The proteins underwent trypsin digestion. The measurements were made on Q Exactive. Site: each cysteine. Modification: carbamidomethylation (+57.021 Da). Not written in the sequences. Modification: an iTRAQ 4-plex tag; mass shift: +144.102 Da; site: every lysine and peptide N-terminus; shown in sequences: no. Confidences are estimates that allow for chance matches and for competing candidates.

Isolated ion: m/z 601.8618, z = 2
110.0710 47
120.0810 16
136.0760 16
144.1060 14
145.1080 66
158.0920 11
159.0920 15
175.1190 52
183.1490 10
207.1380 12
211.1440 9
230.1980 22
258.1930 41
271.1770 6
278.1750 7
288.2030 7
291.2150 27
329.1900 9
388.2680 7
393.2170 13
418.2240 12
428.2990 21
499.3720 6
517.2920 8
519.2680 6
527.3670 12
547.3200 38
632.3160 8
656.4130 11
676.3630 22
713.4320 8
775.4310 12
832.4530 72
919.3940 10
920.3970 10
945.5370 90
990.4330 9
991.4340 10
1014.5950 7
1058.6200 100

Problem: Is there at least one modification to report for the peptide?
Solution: No.

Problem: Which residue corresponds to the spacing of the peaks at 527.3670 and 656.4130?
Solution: The distance between the peaks is 129.0460, which fits the residue mass of glutamate (E), 129.0426.

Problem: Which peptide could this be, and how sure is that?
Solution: LLGVEGTTLR
Estimated confidence: almost certain, 99%

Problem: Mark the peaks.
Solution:
945.5370,y9+
832.4530,y8+
145.1080,intact tag
175.1190,y1+
258.1930,b1+
547.3200,y5+
676.3630,y6+
230.1980,a1+
428.2990,b3+
775.4310,y7+
527.3670,b4+
158.0920,y1-NH3+
656.4130,b5+
713.4320,b6+
288.2030,y2+
499.3720,a4+
271.1770,y2-NH3+

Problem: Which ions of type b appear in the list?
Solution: b1, b3, b4, b5 and b6.

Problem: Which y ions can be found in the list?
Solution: y1, y2, y5, y6, y7, y8 and y9.

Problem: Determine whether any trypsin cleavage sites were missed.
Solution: Zero missed sites.